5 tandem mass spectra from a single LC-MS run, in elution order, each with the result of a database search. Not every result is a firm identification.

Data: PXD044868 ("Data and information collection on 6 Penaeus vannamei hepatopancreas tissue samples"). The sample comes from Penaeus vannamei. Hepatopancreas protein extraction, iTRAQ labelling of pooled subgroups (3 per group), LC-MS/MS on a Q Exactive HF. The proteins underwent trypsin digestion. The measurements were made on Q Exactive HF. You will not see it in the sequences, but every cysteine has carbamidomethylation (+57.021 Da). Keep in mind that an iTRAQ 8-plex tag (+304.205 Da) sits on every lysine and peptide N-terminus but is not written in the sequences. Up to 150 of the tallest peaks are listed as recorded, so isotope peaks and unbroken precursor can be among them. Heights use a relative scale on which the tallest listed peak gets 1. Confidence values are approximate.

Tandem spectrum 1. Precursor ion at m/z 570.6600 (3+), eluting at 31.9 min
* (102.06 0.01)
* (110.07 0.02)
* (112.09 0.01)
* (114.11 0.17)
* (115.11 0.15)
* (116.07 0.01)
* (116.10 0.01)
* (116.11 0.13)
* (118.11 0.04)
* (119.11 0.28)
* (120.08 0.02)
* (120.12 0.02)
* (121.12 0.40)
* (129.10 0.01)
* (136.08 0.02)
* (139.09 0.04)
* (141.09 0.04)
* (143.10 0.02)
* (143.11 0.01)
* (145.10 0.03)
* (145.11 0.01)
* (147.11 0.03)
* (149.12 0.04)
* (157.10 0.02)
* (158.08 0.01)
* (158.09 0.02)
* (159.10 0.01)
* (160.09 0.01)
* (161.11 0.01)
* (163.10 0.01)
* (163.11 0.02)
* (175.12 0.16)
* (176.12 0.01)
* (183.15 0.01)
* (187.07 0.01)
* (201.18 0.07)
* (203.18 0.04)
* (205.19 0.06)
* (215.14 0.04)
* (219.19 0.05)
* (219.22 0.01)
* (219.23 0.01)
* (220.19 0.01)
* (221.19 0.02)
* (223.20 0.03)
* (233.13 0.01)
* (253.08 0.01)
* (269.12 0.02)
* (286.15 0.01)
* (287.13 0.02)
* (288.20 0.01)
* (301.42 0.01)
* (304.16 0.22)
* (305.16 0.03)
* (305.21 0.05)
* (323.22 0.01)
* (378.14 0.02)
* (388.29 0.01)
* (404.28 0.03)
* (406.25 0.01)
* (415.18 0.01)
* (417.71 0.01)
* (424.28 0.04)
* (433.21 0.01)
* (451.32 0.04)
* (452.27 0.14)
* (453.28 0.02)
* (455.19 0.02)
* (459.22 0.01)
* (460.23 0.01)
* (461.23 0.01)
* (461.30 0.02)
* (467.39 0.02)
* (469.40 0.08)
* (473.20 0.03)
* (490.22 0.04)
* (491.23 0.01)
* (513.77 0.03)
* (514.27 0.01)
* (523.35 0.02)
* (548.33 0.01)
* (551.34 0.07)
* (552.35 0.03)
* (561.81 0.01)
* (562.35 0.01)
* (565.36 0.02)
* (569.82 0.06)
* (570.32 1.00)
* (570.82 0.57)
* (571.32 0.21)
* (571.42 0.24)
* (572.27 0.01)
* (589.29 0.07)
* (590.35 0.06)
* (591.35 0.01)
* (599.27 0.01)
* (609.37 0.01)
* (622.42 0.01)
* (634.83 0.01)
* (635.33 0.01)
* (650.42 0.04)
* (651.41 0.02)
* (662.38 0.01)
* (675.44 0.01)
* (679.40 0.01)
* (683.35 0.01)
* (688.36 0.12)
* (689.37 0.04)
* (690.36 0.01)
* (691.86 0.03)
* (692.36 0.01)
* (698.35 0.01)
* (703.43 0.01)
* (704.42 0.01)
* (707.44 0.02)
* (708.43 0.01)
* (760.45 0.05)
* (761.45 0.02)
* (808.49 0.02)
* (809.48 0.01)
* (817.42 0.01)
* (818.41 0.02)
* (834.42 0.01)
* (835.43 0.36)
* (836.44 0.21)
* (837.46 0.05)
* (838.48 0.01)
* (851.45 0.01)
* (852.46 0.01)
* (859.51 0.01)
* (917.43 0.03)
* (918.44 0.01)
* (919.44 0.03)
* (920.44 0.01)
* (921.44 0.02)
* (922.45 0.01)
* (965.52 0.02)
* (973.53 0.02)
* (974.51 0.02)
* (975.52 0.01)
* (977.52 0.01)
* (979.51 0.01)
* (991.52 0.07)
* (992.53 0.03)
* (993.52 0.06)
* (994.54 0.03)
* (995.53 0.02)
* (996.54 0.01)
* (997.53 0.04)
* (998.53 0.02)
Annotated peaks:
451.32 y(1)
565.36 y(2)
679.40 y(3)
851.45 y(5)
404.28 b(1)
461.30 b(2)
590.35 b(3)
703.43 b(4)
760.45 b(5)
859.51 b(6)
548.33 y(2)-17
662.38 y(3)-17
834.42 y(5)-17
417.71 y(5)-17^2
562.35 a(3)
305.21 intact tag
114.11 tag reporter
115.11 tag reporter
116.10 tag reporter
116.11 tag reporter
118.11 tag reporter
119.11 tag reporter
120.12 tag reporter
121.12 tag reporter
761.45 b(5) iso1
852.46 y(5) iso1
Rank 1: VGQ(deam)LGVGDNNK, probability 90%
Bond coverage: 9 of 10; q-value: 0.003

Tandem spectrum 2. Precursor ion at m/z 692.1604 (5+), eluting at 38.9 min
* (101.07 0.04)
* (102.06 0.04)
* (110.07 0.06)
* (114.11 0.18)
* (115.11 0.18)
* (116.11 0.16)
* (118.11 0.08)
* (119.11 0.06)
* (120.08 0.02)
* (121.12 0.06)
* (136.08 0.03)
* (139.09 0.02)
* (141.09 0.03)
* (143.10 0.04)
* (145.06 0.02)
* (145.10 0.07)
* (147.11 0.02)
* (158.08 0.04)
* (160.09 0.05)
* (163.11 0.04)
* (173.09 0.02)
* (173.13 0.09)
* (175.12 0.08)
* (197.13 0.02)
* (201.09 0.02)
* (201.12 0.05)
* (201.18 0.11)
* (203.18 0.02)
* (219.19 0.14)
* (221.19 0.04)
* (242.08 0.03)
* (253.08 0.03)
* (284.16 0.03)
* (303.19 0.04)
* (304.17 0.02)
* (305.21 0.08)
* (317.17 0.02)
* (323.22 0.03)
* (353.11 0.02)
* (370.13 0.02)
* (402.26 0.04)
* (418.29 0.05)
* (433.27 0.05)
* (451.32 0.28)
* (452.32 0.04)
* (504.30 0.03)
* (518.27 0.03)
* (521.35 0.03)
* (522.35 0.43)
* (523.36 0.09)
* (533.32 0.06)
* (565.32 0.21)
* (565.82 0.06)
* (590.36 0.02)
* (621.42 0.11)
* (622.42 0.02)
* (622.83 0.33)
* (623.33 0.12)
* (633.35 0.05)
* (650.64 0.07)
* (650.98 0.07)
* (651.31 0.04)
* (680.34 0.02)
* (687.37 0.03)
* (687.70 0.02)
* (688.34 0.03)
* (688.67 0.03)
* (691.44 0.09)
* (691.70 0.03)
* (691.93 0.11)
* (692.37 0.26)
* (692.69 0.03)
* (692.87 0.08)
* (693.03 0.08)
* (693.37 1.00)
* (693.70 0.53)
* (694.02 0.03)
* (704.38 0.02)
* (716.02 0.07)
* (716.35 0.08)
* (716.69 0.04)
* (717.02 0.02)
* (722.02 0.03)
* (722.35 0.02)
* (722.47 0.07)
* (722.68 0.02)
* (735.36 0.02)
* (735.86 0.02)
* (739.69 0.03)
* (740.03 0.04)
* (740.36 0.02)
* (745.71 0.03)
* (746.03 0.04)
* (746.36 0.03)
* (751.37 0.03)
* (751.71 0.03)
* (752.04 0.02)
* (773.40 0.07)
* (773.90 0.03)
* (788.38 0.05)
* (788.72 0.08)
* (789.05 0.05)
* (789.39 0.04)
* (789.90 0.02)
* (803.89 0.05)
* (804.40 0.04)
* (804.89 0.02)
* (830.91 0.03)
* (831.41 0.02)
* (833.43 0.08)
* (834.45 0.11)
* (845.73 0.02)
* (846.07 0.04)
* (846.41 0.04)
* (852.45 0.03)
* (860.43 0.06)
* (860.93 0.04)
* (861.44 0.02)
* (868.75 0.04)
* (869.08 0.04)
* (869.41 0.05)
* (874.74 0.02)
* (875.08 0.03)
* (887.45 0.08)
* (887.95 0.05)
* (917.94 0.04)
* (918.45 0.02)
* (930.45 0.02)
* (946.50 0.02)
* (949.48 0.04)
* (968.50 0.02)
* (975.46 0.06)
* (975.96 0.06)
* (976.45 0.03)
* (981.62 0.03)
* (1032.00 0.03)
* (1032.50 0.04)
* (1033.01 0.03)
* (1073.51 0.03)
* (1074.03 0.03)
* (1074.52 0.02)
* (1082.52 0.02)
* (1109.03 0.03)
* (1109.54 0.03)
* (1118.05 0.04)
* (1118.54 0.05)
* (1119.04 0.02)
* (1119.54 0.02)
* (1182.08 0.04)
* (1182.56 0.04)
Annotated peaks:
451.32 y(1)
522.35 y(2)
621.42 y(3)
722.47 y(4)
433.27 b(1)
504.30 b(2)
633.35 b(3)
704.38 b(4)
833.43 b(5)
946.50 b(6)
735.36 b(11)^2
803.89 b(12)^2
860.43 b(13)^2
917.94 b(14)^2
975.46 b(15)^2
650.64 b(15)^3
1032.00 b(16)^2
688.34 b(16)^3
1082.52 b(17)^2
722.02 b(17)^3
1118.05 b(18)^2
1182.08 b(19)^2
788.38 b(19)^3
845.73 b(21)^3
874.74 b(22)^3
687.37 b(4)-17
1073.51 b(17)-18^2
1109.03 b(18)-18^2
101.07 imm(Q)
102.06 imm(E)
110.07 imm(H)
114.11 tag reporter
115.11 tag reporter
116.11 tag reporter
118.11 tag reporter
119.11 tag reporter
121.12 tag reporter
452.32 y(1) iso1
523.36 y(2) iso1
622.42 y(3) iso1
650.98 b(15)^3 iso1
651.31 b(15)^3 iso2
722.35 b(17)^3 iso1
722.68 b(17)^3 iso2
788.72 b(19)^3 iso1
789.05 b(19)^3 iso2
804.40 b(12)^2 iso1
860.93 b(13)^2 iso1
875.08 b(22)^3 iso1
918.45 b(14)^2 iso1
975.96 b(15)^2 iso1
1032.50 b(16)^2 iso1
1033.01 b(16)^2 iso2
1109.54 b(18)-18^2 iso1
1118.54 b(18)^2 iso1
1119.04 b(18)^2 iso2
1119.54 b(18)^2 iso3
Rank 1: QAEAELAEAHDHIN(deam)DITAQN(deam)GSLTVAK, probability 70%; QAEAELAEAHDHIN(deam)DITAQNGSLTVAK with an M+1 precursor, probability 25%; QAEAELAEAHDHIN(deam)DITAQ(deam)NGSLTVAK, probability 5%
Protein: Paramyosin (C7M84_008709, A0A3R7M4R5); Position in protein: 290-316

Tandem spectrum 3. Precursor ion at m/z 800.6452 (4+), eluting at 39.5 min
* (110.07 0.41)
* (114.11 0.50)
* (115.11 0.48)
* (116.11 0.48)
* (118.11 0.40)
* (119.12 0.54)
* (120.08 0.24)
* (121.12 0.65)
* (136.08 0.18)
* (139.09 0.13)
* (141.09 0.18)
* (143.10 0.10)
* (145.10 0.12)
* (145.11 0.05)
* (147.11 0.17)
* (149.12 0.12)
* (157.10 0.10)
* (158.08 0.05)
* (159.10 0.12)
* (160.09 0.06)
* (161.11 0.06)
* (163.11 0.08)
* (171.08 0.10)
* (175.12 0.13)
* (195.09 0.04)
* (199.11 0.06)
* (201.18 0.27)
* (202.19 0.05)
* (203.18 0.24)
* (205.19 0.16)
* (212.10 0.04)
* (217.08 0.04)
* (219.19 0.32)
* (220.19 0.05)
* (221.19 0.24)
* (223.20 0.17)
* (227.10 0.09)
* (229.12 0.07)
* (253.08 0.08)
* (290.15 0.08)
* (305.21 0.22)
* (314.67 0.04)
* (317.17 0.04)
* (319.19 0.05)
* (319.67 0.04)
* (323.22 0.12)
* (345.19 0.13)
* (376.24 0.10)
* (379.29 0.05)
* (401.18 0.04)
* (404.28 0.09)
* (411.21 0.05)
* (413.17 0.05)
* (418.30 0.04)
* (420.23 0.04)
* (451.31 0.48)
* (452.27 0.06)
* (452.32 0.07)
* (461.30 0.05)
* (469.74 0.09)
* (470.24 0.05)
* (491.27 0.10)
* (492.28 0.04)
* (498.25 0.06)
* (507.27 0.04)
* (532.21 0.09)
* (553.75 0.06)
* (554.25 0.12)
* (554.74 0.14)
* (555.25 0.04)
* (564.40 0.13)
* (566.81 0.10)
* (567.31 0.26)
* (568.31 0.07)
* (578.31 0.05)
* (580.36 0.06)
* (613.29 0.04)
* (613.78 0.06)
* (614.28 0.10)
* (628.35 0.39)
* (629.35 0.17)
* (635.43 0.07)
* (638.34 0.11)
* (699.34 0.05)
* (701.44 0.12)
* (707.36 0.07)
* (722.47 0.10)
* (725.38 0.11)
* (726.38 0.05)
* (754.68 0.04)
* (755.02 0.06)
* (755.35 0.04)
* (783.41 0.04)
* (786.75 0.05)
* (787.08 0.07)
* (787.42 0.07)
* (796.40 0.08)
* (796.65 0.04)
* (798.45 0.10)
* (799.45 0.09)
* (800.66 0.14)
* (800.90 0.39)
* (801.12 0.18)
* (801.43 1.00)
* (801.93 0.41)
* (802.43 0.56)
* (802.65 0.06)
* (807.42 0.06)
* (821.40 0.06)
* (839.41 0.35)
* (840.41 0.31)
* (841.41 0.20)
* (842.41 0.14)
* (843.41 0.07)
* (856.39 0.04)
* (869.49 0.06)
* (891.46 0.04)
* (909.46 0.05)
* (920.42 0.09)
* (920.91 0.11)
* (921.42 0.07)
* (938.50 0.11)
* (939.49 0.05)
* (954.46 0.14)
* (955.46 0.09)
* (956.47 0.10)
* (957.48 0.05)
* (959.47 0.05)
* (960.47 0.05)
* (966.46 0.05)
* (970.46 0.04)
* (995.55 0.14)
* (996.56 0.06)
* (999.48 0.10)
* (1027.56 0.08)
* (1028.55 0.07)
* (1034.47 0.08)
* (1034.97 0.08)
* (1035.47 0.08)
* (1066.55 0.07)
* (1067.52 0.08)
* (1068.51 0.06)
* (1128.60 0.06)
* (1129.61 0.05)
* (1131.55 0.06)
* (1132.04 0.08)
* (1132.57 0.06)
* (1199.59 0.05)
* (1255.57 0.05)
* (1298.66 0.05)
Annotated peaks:
451.31 y(1)
564.40 y(2)
635.43 y(3)
722.47 y(4)
995.55 y(7)
566.81 y(8)^2
959.47 y(15)^2
1067.52 y(17)^2
1131.55 y(19)^2
754.68 y(19)^3
567.31 b(2)
638.34 b(3)
725.38 b(4)
839.41 b(5)
938.50 b(6)
1066.55 b(8)
707.36 b(4)-18
821.40 b(5)-18
796.40 precursor-17^4
110.07 imm(H)
136.08 imm(Y)
114.11 tag reporter
115.11 tag reporter
116.11 tag reporter
118.11 tag reporter
119.12 tag reporter
121.12 tag reporter
452.32 y(1) iso1
568.31 b(2) iso1
726.38 b(4) iso1
755.02 y(19)^3 iso1
796.65 precursor-17^4 iso1
996.56 y(7) iso1
Rank 1: FDASNVGATDTGYVDVEHGSESALK + a sodium ion in place of a proton (+21.982 Da) (site open), probability 90%

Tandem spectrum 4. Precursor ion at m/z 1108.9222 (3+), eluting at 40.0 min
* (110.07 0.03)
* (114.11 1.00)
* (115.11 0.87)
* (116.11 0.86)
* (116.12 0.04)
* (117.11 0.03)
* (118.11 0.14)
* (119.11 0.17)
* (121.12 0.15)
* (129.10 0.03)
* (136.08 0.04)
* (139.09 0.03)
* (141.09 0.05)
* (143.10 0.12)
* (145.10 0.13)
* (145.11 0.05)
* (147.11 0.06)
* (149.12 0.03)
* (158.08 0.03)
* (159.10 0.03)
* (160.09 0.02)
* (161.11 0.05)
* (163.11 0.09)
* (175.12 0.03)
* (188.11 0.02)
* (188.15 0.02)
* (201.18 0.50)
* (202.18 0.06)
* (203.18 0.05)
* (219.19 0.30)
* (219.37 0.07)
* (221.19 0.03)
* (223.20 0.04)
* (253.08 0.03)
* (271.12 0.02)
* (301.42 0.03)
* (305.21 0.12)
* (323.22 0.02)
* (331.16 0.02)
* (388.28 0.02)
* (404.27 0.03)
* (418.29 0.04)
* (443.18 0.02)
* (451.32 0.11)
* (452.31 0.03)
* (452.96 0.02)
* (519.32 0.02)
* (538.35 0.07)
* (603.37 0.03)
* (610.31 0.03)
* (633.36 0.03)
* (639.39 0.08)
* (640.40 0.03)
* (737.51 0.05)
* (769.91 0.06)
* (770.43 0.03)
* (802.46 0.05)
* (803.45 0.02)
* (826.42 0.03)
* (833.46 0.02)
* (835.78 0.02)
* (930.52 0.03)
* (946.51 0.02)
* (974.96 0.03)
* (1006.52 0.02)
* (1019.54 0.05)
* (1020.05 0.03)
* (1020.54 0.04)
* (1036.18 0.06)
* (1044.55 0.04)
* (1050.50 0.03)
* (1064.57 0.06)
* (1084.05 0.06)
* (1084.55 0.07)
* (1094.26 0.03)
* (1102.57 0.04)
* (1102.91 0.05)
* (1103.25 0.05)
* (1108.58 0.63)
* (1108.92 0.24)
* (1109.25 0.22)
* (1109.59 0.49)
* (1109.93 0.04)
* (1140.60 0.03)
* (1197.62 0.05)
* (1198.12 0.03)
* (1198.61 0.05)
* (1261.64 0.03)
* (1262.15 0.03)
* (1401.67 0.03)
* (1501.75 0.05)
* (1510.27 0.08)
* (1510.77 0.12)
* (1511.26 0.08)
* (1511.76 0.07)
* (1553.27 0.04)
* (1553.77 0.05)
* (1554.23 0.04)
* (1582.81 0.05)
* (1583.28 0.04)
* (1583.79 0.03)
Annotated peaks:
451.32 y(1)
538.35 y(2)
639.39 y(3)
802.46 y(4)
930.52 y(5)
1044.55 y(6)
737.51 b(1)
769.91 b(8)^2
1019.54 b(12)^2
1084.05 b(13)^2
1140.60 b(14)^2
1197.62 b(15)^2
1261.64 b(16)^2
946.51 b(11)-17^2
1102.57 precursor-18^3
1108.58 precursor^3
136.08 imm(Y)
305.21 intact tag
114.11 tag reporter
115.11 tag reporter
116.11 tag reporter
116.12 tag reporter
117.11 tag reporter
118.11 tag reporter
119.11 tag reporter
121.12 tag reporter
452.31 y(1) iso1
640.40 y(3) iso1
1084.55 b(13)^2 iso1
1102.91 precursor-18^3 iso1
1103.25 precursor-18^3 iso2
1108.92 precursor^3 iso1
1109.25 precursor^3 iso2
1109.59 precursor^3 iso3
1198.12 b(15)^2 iso1
1262.15 b(16)^2 iso1
Rank 1: KNAESERDELQEELNQYTSK with an M+1 precursor, probability 99%
Bond coverage: 10 of 19; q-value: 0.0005; Protein: Putative myosin heavy chain, non-muscle-like (C7M84_023302, A0A3R7MQU7); Position in protein: 1233-1252

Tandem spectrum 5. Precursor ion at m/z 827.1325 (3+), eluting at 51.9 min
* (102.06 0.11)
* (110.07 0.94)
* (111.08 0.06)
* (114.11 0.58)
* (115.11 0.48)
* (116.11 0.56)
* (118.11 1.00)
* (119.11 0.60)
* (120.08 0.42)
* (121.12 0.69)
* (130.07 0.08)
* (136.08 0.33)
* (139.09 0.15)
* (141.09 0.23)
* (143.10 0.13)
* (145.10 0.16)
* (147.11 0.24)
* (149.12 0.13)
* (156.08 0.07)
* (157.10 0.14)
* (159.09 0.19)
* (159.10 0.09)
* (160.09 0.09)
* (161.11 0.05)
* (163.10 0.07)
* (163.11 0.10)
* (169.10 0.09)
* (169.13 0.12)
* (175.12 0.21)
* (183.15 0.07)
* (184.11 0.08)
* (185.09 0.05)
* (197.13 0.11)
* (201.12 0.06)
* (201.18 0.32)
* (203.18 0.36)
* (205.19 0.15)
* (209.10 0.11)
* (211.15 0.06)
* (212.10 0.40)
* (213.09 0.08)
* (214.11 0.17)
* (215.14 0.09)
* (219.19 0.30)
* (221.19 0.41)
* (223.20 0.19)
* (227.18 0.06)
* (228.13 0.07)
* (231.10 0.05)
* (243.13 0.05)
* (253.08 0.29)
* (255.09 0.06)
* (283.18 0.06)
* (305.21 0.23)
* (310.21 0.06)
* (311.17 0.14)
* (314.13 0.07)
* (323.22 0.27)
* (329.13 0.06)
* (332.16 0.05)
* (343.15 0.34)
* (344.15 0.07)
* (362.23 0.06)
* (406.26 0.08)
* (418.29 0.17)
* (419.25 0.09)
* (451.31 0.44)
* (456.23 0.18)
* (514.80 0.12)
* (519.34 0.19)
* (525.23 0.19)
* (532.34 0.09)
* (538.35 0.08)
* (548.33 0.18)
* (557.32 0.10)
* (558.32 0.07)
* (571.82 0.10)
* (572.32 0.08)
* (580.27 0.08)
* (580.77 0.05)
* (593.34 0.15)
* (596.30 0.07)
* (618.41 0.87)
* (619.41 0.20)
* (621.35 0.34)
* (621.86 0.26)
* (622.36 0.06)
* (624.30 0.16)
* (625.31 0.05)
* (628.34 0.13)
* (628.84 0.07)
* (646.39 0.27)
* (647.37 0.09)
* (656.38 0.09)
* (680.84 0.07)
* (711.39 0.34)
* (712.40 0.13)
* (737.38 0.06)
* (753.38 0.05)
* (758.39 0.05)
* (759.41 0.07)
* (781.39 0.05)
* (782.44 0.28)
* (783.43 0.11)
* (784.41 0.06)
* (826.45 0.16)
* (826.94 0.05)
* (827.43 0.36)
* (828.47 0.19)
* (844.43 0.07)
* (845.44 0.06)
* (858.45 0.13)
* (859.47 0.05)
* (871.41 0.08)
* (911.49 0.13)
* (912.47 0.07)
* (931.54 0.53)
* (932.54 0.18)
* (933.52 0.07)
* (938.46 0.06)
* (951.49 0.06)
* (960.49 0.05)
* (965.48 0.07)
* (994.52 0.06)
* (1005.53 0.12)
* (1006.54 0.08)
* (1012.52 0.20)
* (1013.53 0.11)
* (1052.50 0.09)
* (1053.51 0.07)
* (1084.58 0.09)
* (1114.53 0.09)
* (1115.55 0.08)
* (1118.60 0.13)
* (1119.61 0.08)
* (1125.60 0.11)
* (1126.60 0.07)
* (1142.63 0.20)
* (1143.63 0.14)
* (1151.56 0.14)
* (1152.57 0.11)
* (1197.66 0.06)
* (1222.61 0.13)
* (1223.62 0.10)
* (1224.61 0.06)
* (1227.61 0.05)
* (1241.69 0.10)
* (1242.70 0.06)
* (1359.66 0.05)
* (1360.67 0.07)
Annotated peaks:
451.31 y(1)
548.33 y(2)
711.39 y(3)
782.44 y(4)
456.23 y(5)^2
1012.52 y(6)
1125.60 y(7)
406.26 b(1)
519.34 b(2)
618.41 b(3)
931.54 b(6)
1142.63 b(8)
1241.69 b(9)
994.52 y(6)-18
310.21 internal-IVP
311.17 internal-PNV
314.13 internal-PTD
525.23 internal-PTDPN
624.30 internal-PTDPNV
102.06 imm(E)
136.08 imm(Y)
305.21 intact tag
114.11 tag reporter
115.11 tag reporter
116.11 tag reporter
118.11 tag reporter
119.11 tag reporter
121.12 tag reporter
619.41 b(3) iso1
712.40 y(3) iso1
932.54 b(6) iso1
1013.53 y(6) iso1
1126.60 y(7) iso1
1143.63 b(8) iso1
1242.70 b(9) iso1
Rank 1: TIVPTDPNVILTEAYD(-h2o)K, probability 90%
Bond coverage: 13 of 16; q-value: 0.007